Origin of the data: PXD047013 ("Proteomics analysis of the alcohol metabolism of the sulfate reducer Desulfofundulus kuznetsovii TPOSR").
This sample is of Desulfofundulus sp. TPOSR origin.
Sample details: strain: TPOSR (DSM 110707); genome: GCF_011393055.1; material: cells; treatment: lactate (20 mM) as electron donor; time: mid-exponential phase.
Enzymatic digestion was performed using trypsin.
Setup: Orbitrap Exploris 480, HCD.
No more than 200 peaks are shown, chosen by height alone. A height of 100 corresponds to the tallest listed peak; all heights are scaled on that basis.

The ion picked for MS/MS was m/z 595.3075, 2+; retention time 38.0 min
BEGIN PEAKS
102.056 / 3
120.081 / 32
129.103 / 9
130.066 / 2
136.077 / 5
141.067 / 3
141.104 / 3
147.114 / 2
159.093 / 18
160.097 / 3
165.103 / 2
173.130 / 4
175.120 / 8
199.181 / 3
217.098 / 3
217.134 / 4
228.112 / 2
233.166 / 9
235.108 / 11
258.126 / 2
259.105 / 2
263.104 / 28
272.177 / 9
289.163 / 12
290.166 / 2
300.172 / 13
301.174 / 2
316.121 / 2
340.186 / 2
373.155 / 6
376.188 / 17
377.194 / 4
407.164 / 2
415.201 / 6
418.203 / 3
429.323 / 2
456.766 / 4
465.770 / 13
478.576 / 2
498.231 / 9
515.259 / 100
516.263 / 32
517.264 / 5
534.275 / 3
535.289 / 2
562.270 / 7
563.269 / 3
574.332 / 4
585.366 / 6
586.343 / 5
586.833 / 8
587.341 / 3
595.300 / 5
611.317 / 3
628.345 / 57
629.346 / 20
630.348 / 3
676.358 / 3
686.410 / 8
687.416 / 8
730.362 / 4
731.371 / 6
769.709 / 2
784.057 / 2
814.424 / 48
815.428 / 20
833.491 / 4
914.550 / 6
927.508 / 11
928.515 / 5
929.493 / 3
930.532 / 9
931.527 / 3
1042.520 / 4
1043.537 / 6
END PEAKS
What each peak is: y4 = 515.259, y5 = 628.345, y6 = 814.424, y4 M+1 = 516.263, immonium F = 120.081, b2 = 263.104, y6 M+1 = 815.428, y5 M+1 = 629.346, immonium W = 159.093, b3 = 376.188, int LW = 300.172, y2 = 289.163, y7 = 927.508, a2 = 235.108, int LW-28 = 272.177, y4-17 = 498.231, y1 = 175.120, b4 = 562.270, int DLW = 415.201, y4 M+2 = 517.264, y7 M+1 = 928.515, b3 M+1 = 377.194, a4 = 534.275, y3 = 418.203, y5-17 = 611.317, y5 M+2 = 630.348, immonium W M+1 = 160.097, b4 M+1 = 563.269, immonium E = 102.056, int LPE = 340.186, y2 M+1 = 290.166, int LW M+1 = 301.174
Suggested sequence: FDLWLPENR (very strong)
Bonds covered: 7 of 8
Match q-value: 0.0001
Observed mass: 1188.600 Da
Stretches of unproven order: F1-D2